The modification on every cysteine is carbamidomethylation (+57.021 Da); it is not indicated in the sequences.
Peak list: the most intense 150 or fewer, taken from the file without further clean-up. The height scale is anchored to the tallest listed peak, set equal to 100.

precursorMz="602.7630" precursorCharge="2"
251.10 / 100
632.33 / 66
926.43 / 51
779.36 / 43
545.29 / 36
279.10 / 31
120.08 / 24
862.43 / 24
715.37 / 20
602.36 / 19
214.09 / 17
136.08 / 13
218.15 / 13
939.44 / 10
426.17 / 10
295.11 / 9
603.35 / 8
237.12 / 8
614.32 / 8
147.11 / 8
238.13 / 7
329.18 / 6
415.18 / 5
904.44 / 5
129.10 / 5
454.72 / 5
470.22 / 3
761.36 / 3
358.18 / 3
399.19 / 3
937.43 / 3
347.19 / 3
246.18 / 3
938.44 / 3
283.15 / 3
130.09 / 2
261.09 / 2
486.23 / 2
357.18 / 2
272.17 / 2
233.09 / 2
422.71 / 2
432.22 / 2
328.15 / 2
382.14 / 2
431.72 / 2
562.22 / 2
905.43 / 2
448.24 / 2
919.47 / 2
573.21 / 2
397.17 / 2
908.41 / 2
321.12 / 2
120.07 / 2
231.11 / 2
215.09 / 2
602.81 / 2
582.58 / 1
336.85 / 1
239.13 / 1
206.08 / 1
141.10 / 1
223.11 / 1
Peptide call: DYFM[Oxidation]SPTEAK - confident
Formula: C53H77N11O19S
Calculated mass: 1203.5118 Da
Mass error: -0.3 ppm
Intensity explained: 79%
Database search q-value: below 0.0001
Precursor neutral mass: 1203.511 Da
Fragment assignments:
a2: 251.10
y6: 632.33
y8: 926.43
y7: 779.36
y5: 545.29
b2: 279.10
imm F: 120.08
y8-CH4SO: 862.43
y7-CH4SO: 715.37
imm Y: 136.08
y2: 218.15
b3: 426.17
internal-FM[Oxidation]: 295.11
y6-H2O: 614.32
y1: 147.11
y3-H2O: 329.18
internal-SPTE: 415.18
y1-H2O: 129.10
y8-H2O^2: 454.72
y7-H2O: 761.36
internal-PTEA: 399.19
y3: 347.19
y1-NH3: 130.09
b2-H2O: 261.09
internal-FM[Oxidation]S: 382.14
y4: 448.24
b4: 573.21
y8-H2O: 908.41

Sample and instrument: The study's record names Spodoptera frugiperda and Trichoplusia ni. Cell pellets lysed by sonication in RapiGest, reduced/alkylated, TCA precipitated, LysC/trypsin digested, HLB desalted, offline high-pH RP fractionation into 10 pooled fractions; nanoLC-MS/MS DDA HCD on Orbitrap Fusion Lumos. Experimental condition: strain: High Five; material: cells; extract: tryptic peptides, high pH reversed-phase prefractionated; method: MaxQuant Andromeda peak list, HCD FTMS. Protease used: trypsin. Where isotope peaks gave a fragment's charge, it was converted to its singly charged m/z.